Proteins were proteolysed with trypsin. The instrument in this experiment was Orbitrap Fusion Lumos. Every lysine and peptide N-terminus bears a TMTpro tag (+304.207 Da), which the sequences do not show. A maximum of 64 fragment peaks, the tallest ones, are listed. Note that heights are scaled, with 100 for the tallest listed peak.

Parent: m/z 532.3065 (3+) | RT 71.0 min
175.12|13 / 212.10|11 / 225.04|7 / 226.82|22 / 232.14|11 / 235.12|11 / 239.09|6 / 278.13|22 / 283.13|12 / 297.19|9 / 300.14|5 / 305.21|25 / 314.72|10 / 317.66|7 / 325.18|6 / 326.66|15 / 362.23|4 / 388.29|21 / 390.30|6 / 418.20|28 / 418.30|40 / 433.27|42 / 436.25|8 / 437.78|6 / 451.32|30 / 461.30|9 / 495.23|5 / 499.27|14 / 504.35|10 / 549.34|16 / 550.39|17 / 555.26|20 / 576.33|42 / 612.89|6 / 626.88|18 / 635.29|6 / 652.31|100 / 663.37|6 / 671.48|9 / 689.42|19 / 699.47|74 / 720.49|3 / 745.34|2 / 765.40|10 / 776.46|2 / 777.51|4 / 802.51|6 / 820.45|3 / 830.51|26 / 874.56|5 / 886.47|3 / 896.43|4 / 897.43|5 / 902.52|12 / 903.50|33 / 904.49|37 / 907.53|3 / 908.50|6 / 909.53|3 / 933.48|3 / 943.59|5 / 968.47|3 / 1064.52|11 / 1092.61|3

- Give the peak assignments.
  {"175.12": "y1 +R", "232.14": "y2 +G", "418.20": "y4 +GE", "555.26": "y5 +H", "278.13": "y5^2", "652.31": "y6 +P", "326.66": "y6^2", "765.40": "y7 +L", "896.43": "y8 +M", "1064.52": "y10 +PA", "418.30": "b1 +L", "699.47": "b4 +LPA", "830.51": "b5 +M", "943.59": "b6 +L", "635.29": "y6-NH3", "317.66": "y6-H2O^2", "390.30": "a1", "671.48": "a4", "235.12": "internal PH", "300.14": "internal PAM", "305.21": "cleaved tag"}

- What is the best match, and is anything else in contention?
  LLPAMLPHGEGR
Est. probability: 0.99

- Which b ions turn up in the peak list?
  b1, b4, b5 and b6.

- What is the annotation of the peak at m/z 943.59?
  The m/z 943.59 peak is b6, meaning the first 6 residues (LLPAML), charge 1+.